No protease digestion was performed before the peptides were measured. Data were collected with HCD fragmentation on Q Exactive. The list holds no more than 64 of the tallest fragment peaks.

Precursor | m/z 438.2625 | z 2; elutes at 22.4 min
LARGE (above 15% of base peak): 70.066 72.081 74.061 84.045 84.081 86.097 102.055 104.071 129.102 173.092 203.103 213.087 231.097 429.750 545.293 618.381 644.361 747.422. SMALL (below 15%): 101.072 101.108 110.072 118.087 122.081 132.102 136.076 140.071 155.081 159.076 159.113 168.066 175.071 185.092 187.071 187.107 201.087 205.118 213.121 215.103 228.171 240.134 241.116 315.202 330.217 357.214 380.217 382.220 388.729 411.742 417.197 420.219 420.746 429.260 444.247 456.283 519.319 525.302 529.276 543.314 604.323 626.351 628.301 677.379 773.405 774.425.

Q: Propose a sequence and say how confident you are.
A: KEVKVSSV
Confidence in the match: very strong, 99%
Also possible: none in contention

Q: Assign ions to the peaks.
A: y1 118.087, y2 205.118, y5 519.319, y6 618.381, y7 747.422, b3 357.214, y2-H2O 187.107, b2-H2O 240.134, b2-NH3 241.116, a1 101.108, p-H2O++ 429.260, p-NH3++ 429.750, internal-KVS 315.202, internal-EVKV 456.283, V immonium 72.081, E-H2O immonium 84.045, K-NH3 immonium 84.081, E immonium 102.055

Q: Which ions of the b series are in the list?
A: b3.

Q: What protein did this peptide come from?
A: Protein ELYS (AHCTF1, Q8WYP5), residues 1860 to 1867.